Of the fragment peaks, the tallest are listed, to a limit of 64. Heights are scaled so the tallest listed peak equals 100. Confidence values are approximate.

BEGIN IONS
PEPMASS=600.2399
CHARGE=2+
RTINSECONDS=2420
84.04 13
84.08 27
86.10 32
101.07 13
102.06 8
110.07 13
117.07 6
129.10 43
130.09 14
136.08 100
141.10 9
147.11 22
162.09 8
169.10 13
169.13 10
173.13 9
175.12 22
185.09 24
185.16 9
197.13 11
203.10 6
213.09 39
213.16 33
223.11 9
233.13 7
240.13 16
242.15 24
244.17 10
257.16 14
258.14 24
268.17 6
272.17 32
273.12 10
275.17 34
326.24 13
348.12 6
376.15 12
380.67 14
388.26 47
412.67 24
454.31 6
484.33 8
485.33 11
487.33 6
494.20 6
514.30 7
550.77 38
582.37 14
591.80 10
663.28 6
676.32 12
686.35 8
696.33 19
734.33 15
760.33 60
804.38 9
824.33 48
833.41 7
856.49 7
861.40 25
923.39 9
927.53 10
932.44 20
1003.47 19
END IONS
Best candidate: DPYPEEM[+15.9949]M[+15.9949]R
How sure: very likely, 90%
Chemical formula: C49H74N12O19S2
Bonds covered: 3 of 8
Precursor neutral mass: 1198.465 Da
Assignments: imm Y = 136.08, y6-CH4SO = 760.33, y6 = 824.33, b2 = 213.09, a2 = 185.09, y6++ = 412.67, y1 = 175.12, y6-CH4SO++ = 380.67, imm E-H2O = 84.04, b3 = 376.15, y7-CH4SO = 923.39, imm E = 102.06, y5-CH4SO = 663.28, y7++ = 494.20

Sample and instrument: Sample organism: Homo sapiens. Peptides were produced with trypsin as the protease. Run on Q Exactive HF, fragmented with HCD.